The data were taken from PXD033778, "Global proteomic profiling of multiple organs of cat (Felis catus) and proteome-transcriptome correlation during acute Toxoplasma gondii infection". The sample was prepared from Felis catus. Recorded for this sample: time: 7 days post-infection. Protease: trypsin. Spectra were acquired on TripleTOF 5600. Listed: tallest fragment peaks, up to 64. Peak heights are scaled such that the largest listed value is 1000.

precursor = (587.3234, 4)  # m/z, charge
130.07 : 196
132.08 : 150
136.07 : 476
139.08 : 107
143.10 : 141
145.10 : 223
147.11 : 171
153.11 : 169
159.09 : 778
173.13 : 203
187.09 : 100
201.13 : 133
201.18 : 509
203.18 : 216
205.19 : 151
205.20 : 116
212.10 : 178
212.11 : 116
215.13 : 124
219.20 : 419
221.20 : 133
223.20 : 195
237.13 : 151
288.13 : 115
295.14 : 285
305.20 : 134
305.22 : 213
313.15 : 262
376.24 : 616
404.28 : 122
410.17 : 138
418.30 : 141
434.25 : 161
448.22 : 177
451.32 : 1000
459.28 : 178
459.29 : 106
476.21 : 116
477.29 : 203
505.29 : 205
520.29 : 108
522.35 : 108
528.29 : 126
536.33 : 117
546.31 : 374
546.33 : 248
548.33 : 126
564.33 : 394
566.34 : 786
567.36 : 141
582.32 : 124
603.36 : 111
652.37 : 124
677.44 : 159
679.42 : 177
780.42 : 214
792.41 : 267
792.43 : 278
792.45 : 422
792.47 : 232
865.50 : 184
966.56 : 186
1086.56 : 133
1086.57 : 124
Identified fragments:
y1+ +K[iTRAQ8plex]	451.32
y2+ +D	566.34
y3+ +I	679.42
y4+ +W	865.50
y5+ +T	966.56
b1+ +[iTRAQ8plex]-A	376.24
b2+ +T	477.29
b3+ +S	564.33
b5+ +ID	792.45
y2-H2O+	548.33
b2-H2O+	459.29
b3-H2O+	546.33
b8-H2O+	1086.57
a3+	536.33
internal-TW	288.13
internal-PNT	313.15
internal-PNTY	476.21
imm Y	136.07
imm W	159.09
Proposed peptides:
1) [iTRAQ8plex]-ATSIDPNTYITWIDK[iTRAQ8plex]	99%
Monoisotopic mass: 2345.2728 Da
Precursor mass error: -3.6 ppm
Bond coverage: 9 of 14
Taxon: Felis catus
Observed mass: 2345.264 Da